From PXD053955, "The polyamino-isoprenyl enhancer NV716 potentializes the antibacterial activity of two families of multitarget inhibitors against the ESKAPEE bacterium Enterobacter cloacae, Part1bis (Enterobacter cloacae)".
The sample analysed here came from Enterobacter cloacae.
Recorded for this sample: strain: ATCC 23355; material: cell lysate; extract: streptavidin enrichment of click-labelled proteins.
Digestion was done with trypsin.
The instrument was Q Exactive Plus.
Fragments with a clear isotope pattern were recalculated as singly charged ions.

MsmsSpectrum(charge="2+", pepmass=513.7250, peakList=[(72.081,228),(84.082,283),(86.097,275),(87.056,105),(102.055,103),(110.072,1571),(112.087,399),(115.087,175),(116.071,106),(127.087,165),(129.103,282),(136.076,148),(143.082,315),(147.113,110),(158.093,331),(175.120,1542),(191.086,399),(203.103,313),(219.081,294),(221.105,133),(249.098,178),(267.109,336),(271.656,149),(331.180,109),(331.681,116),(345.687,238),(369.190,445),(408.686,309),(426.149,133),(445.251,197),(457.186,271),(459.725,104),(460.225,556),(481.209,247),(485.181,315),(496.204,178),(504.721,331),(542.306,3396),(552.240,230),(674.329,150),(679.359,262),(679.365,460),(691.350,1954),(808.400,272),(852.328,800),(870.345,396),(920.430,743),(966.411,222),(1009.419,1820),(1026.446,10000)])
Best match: REC(+57.02)FSGDR, high, 85%
PTMs: carbamidomethylation on C3; Calculated monoisotopic mass: 1025.4349 Da; Bond coverage: 2 of 7; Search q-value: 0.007; Residues whose order the peaks leave open: E2-D7
Fragment assignments: immonium E at 102.055; immonium R-NH3 at 112.087; y1-NH3 at 158.093; y1 at 175.120; prec-H2O++ at 504.721; b7 at 852.328; y7 at 870.345; prec at 1026.446